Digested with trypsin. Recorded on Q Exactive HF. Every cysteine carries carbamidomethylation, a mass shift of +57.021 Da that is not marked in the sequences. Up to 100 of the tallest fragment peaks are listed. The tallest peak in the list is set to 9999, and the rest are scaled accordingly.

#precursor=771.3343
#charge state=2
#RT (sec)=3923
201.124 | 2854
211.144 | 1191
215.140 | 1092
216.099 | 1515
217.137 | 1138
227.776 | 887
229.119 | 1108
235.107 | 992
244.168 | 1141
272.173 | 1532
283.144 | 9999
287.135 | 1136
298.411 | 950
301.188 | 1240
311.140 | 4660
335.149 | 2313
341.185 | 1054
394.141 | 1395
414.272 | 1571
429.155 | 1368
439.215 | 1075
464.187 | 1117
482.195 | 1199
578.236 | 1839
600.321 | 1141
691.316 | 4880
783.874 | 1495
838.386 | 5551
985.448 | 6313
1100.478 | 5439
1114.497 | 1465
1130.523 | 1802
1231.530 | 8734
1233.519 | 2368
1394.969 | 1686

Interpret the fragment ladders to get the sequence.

The 2+ precursor at m/z 771.3343 corresponds to a neutral mass of 1540.654 Da.

y fragments, read from the C-terminus, starting with one water and one proton (19.018):
y2 335.149: +316.131 = possibly C(+57.02) + R
y3 464.187: +129.038 = E
y4 578.236: +114.049 = N
y5 691.316: +113.080 = L/I
y6 838.386: +147.070 = F
y7 985.448: +147.062 = F
y8 1100.478: +115.030 = D
y9 1231.530: +131.052 = M
Taking the last y ion from MH+ leaves 310.13 = possibly F + Y

Together the steps give [gap 310.13]MDFFLNE[gap 316.131], with each open stretch written as its mass. Read L as L or I.

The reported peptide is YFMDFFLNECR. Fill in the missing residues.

310.13 Da is YF, whose residues add up to 310.132.
316.131 Da is C[+57.0215]R, whose residues add up to 316.132.
Whole peptide: calculated 1540.648 Da, measured 1540.654.

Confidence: 99%
Fragment assignments: {"283.144": "a2", "311.140": "b2", "335.149": "y2", "394.141": "FMD internal", "464.187": "y3", "578.236": "y4", "691.316": "y5", "838.386": "y6", "985.448": "y7", "1100.478": "y8", "1231.530": "y9"}